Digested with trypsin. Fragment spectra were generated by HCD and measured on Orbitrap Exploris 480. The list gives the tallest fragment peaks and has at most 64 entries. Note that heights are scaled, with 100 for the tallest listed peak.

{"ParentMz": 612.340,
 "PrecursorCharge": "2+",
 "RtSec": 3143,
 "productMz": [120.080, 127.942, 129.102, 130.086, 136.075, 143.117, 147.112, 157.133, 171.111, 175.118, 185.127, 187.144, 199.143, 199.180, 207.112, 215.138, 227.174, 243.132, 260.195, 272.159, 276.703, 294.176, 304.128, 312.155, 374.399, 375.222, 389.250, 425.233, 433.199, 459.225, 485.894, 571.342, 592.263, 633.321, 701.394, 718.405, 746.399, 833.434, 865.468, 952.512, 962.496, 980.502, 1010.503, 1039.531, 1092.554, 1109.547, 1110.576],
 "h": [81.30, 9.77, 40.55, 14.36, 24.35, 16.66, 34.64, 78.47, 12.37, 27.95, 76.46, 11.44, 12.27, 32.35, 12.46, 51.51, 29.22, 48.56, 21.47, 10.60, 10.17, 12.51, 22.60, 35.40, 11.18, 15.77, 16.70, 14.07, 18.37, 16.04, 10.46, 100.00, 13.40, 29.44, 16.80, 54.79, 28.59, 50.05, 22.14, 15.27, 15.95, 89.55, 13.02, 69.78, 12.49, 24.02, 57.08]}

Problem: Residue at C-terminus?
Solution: Lysine, i.e. K.

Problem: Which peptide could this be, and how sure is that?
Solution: IASSFFPVDIK
Assignment confidence: very strong, 99%

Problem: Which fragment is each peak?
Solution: immonium F (120.080), y1-H2O (129.102), y1-NH3 (130.086), y1 (147.112), a2 (157.133), b2 (185.127), y2 (260.195), b3 (272.159), PVD internal (312.155), y3 (375.222), y5 (571.342), y6 (718.405), y8 (952.512), y9 (1039.531), y10 (1110.576)

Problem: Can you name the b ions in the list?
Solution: b2 and b3.

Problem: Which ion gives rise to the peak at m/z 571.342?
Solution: The ion y5 accounts for m/z 571.342: the last 5 residues (PVDIK), charge 1+.

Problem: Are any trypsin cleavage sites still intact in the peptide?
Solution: Missed cleavages: none.